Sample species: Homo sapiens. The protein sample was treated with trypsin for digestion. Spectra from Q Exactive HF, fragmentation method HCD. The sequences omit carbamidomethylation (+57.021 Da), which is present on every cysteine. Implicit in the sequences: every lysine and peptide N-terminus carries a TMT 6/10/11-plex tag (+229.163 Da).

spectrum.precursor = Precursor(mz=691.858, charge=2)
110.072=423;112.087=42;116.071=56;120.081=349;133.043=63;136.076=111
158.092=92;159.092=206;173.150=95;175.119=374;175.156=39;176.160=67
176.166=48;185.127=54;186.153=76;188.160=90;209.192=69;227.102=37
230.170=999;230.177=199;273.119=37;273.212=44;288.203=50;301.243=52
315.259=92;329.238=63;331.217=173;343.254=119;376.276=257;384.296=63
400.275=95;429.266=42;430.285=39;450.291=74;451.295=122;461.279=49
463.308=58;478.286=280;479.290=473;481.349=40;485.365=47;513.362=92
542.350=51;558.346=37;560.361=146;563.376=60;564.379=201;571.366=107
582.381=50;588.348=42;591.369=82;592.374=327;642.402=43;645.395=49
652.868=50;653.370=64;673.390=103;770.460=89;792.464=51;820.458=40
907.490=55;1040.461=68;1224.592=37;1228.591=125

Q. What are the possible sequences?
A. LGLCFSWDR
Confidence in the match: high

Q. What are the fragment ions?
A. {"230.17": "whole tag", "175.12": "y_1+", "120.08": "immonium F", "159.09": "immonium W", "343.25": "b_1+", "673.39": "b_4+", "400.28": "b_2+", "315.26": "a_1+", "158.09": "y_1-NH3+", "513.36": "b_3+", "1040.46": "y_8+", "133.04": "immonium C(cam)", "907.49": "b_6+", "792.46": "a_5+", "645.40": "a_4+", "485.37": "a_3+", "112.09": "immonium R-NH3", "820.46": "b_5+", "273.12": "y_2-NH3+"}

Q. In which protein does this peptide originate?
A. Leucine--tRNA ligase, mitochondrial (LARS2, Q15031), residues 164 to 172.

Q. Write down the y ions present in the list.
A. y1 and y8.

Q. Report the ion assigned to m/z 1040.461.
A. The peak at m/z 1040.461 is the ion y_8+, which here means the last 8 residues (GLCFSWDR), charge 1+.

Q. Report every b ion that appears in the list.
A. b1, b2, b3, b4, b5 and b6.